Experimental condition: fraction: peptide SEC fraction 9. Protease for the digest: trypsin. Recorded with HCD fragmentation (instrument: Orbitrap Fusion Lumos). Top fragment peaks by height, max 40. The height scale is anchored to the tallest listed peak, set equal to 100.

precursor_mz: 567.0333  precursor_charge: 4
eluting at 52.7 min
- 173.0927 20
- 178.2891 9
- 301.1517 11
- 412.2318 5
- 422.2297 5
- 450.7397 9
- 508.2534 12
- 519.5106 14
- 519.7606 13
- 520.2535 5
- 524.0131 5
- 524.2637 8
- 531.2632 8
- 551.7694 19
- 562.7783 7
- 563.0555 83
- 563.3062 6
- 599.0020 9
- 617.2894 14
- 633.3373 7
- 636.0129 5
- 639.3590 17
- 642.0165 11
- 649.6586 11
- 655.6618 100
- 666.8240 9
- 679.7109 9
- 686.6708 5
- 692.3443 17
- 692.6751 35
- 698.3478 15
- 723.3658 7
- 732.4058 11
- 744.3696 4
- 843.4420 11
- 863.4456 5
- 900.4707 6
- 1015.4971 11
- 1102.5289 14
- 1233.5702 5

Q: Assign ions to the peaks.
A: 412.2318: y3 +HQK | 639.3590: y6 +GGI | 843.4420: y8 +GF | 422.2297: y8(2+) | 900.4707: y9 +G | 450.7397: y9(2+) | 1015.4971: y10 +N[Deamidated] | 508.2534: y10(2+) | 1102.5289: y11 +S | 551.7694: y11(2+) | 1233.5702: y12 +M | 617.2894: y12(2+) | 666.8240: y13(2+) +V | 723.3658: y14(2+) +L | 655.6618: y19(3+) | 698.3478: y20(3+) +Q | 524.0131: y20(4+) | 173.0927: b2 +TA | 301.1517: b3 +Q | 562.7783: prec-NH3(4+) | 520.2535: int(PGDHI) | 633.3373: int(PGDHIL) | 524.2637: y20(4+) iso1

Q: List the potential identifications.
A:
- TAQPGDHILVMSN[Deamidated]GGFGGIHQK - 99%